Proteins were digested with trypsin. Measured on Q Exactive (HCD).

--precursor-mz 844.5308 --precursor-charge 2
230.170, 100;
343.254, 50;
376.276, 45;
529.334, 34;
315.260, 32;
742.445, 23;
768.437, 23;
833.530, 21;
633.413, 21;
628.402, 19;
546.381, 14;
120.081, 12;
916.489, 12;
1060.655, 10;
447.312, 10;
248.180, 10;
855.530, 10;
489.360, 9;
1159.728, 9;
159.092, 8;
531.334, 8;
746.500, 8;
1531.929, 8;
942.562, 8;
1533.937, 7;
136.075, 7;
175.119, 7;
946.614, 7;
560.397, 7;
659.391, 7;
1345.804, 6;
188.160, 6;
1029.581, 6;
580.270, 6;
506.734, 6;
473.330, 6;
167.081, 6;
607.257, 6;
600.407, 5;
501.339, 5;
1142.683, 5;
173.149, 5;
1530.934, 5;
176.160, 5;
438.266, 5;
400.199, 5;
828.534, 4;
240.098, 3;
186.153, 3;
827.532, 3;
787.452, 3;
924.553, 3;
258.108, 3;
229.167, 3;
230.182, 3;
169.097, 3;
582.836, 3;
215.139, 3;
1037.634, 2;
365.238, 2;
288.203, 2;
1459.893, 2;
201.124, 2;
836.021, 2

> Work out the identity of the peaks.
376.276: y1+ +K[+229.1629] | 489.360: y2+ +I | 546.381: y3+ +G | 633.413: y4+ +S | 746.500: y5+ +L | 833.530: y6+ +S | 946.614: y7+ +I | 1060.655: y8+ +N | 1159.728: y9+ +V | 1345.804: y10+ +W | 343.254: b1+ +[+229.1629]-I | 529.334: b2+ +W | 628.402: b3+ +V | 742.445: b4+ +N | 855.530: b5+ +I | 942.562: b6+ +S | 1142.683: b8+ +LS | 365.238: y5-NH3++ | 924.553: b6-H2O+ | 1037.634: b7-H2O+ | 315.260: a1+ | 501.339: a2+ | 600.407: a3+ | 827.532: a5+ | 836.021: p-NH3++ | 201.124: internal-IS | 400.199: internal-WVN | 159.092: imm. W | 230.170: intact tag

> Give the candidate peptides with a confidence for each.
[+229.1629]-IWVNISLSGIK[+229.1629]
Certainty: 0.99
Also possible: none in contention

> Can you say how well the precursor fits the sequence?
The m/z should be 844.5292 in theory, so the error is +1.9 ppm.

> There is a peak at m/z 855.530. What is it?
That peak, m/z 855.530, is b5+: the first 5 residues (IWVNI), charge 1+.